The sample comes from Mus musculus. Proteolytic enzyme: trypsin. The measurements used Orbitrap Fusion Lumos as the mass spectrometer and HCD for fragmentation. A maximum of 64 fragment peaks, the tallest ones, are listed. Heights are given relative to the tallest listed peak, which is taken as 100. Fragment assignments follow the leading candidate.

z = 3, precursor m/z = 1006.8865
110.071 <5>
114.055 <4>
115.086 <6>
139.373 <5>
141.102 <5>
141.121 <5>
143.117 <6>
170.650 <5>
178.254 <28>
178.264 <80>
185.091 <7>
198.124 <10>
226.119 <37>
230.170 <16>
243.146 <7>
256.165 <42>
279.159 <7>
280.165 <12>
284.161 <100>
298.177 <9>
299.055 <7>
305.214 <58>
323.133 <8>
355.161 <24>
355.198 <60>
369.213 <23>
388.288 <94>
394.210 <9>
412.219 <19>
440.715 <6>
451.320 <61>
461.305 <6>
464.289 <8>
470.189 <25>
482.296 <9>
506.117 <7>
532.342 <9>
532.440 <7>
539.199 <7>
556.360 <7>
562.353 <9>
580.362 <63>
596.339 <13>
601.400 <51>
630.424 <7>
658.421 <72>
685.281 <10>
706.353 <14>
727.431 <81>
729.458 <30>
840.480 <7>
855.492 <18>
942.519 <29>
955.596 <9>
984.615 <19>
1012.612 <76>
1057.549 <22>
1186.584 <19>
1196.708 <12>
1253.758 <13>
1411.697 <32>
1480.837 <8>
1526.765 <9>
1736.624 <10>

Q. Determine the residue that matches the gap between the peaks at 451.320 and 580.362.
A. Gap: 129.042 | Match: glutamate (E) | Residue mass: 129.043

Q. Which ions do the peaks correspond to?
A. 451.320 is y1 +K[TMTpro]; 580.362 is y2 +E; 727.431 is y3 +F; 855.492 is y4 +Q; 942.519 is y5 +S; 1057.549 is y6 +D; 1186.584 is y7 +E; 1411.697 is y9 +PQ; 706.353 is y9^2; 114.055 is b1 +[Acetyl]-A; 284.161 is b3 +GL; 355.198 is b4 +A; 412.219 is b5 +G; 1012.612 is b8 +PAK[TMTpro]; 562.353 is y2-18; 394.210 is b5-18; 256.165 is a3; 984.615 is a8; 185.091 is internal PS; 198.124 is internal PQ-28; 226.119 is internal PQ; 280.165 is internal PSL-18; 298.177 is internal PSL; 355.161 is internal PQE; 369.213 is internal PSLA; 470.189 is internal PQED; 482.296 is internal PSLAL; 596.339 is internal PSLALN; 601.400 is internal PAK[TMTpro]; 658.421 is internal GPAK[TMTpro]; 685.281 is internal PQEDSQ; 305.214 is intact tag

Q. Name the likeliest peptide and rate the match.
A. [Acetyl]-AGLAGPAK[TMTpro]PSLALNPQEDSQFEK[TMTpro]
How sure: 99%